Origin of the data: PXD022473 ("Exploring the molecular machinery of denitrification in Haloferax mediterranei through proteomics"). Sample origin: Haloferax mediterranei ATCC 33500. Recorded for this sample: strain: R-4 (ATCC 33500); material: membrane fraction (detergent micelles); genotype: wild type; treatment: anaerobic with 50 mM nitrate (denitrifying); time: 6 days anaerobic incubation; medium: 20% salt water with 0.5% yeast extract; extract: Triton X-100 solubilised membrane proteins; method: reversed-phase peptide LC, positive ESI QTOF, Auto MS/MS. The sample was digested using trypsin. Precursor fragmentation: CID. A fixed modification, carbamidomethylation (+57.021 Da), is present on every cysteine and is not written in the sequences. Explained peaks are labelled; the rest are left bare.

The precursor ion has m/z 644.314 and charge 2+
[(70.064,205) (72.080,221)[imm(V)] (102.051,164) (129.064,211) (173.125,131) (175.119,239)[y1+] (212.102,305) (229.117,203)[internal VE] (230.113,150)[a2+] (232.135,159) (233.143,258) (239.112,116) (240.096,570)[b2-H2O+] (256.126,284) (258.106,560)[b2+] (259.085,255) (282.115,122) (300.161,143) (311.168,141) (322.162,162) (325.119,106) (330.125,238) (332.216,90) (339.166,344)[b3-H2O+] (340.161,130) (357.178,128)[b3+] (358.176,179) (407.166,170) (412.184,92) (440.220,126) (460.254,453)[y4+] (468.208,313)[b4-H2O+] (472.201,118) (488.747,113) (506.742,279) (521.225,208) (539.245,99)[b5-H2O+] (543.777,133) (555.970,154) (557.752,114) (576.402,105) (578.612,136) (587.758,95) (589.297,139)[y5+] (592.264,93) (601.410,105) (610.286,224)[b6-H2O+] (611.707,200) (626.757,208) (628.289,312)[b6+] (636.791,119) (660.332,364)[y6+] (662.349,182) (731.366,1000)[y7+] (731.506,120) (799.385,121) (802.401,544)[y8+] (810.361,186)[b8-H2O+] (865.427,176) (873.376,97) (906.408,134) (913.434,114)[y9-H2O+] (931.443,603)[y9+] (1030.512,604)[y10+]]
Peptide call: EQVEAAAEEVGR, 99%
Modifications: none
Elemental formula: C52H86N16O22
Explained intensity: 52%
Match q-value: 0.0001
Protein's organism: Haloferax mediterranei
Neutral mass: 1286.613 Da